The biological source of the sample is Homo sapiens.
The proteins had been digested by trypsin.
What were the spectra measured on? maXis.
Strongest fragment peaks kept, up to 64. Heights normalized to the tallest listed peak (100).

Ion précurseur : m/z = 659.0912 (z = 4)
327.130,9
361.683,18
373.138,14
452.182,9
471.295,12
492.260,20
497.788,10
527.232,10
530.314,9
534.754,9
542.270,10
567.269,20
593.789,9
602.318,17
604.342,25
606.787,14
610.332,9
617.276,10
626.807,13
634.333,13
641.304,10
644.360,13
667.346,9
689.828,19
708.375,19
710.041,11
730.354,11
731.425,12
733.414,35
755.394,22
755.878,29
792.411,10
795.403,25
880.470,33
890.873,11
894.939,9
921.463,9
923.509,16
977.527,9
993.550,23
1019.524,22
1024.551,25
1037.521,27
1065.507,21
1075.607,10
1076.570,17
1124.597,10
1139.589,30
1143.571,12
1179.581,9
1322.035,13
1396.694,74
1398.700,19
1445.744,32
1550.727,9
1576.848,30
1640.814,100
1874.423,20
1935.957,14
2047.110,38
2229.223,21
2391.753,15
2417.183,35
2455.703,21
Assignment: FNKPFVFLMIEQN[Deamidated]TKSPLFM[Oxidation]GK
Confidence in the match: likely, 65%
Other candidates: FNKPFVFLMIEQN[Deamidated]TKSP[Oxidation]LFMGK (unlikely, 25%)
Source protein: Alpha-1-antitrypsin (SERPINA1, P01009) | Position in protein: 390-411 | Neutral mass: 2632.336 Da
Peak assignments for the leading candidate:
373.138  internal EQN[Deamidated]
610.332  b10-H2O^2+
634.333  b5
667.346  y17^3+
689.828  y12-H2O^2+
708.375  y6
733.414  b6
755.394  y13^2+
795.403  y7
880.470  b7
923.509  y8
993.550  b8
1024.551  y9
1124.597  b9
1139.589  y10
1396.694  y12
1640.814  y14